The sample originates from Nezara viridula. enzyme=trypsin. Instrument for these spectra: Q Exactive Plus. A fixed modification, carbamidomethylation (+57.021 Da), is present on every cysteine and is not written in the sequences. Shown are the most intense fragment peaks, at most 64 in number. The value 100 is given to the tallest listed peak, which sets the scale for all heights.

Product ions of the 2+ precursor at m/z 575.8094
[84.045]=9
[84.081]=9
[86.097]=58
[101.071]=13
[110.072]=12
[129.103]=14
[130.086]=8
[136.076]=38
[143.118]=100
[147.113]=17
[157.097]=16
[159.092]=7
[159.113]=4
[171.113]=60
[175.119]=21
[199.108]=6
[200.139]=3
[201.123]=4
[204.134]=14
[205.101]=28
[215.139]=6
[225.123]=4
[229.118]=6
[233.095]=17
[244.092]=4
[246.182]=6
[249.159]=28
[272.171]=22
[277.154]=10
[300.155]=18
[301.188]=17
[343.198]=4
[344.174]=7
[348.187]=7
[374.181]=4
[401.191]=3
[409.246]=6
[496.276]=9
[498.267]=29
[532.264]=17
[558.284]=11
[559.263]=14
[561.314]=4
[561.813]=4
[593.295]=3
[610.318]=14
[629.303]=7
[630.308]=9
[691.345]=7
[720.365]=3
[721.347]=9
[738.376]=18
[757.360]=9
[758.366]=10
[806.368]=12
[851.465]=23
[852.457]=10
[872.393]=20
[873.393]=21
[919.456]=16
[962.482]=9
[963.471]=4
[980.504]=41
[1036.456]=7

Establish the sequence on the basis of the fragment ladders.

The uncharged mass of the precursor at m/z 575.8094 (2+) is 1149.604 Da.

With water plus a proton (19.018) as the starting point, the y ladder from the C-terminus reads:
y1 147.113: +128.095 = K
y2 246.182: +99.069 = V
y3 409.246: +163.064 = Y
y4 496.276: +87.030 = S
y5 610.318: +114.042 = N
y6 738.376: +128.058 = Q
y7 851.465: +113.089 = L/I
y8 980.504: +129.039 = E
From the final y ion to the full peptide (MH+): 170.11 = a gap that fits A + V, or G + L/I (order open)

The b ions, taken from the N-terminus, build up from a proton (1.007):
b2 171.113: +170.106 = a gap that fits A + V, or G + L/I (order open)
b3 300.155: +129.042 = E

So far the sequence reads [170.106 Da]ELQNSYVK, with masses in place of the unread parts. L is written for L/I.

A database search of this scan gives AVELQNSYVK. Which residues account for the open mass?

170.106 = AV (calculated 170.106)
Peptide mass: 1149.603 Da (calculated).

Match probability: 0.99
Fragment matches: 147.113 -> y1 | 246.182 -> y2 | 409.246 -> y3 | 496.276 -> y4 | 610.318 -> y5 | 738.376 -> y6 | 851.465 -> y7 | 980.504 -> y8 | 171.113 -> b2 | 300.155 -> b3 | 129.103 -> y1-H2O | 130.086 -> y1-NH3 | 593.295 -> y5-NH3 | 720.365 -> y6-H2O | 721.347 -> y6-NH3 | 963.471 -> y8-NH3 | 143.118 -> a2 | 201.123 -> int VE-CO | 229.118 -> int VE | 84.045 -> imm E-H2O | 84.081 -> imm K-NH3 | 86.097 -> imm L/I | 101.071 -> imm Q | 136.076 -> imm Y
Another precursor seems to contribute: TMIDGTMTPGK, 2+, precursor 576.28. Ions: 204.134 -> y2 | 233.095 -> b2 | 301.188 -> y3 | 691.345 -> y7 | 806.368 -> y8 | 919.456 -> y9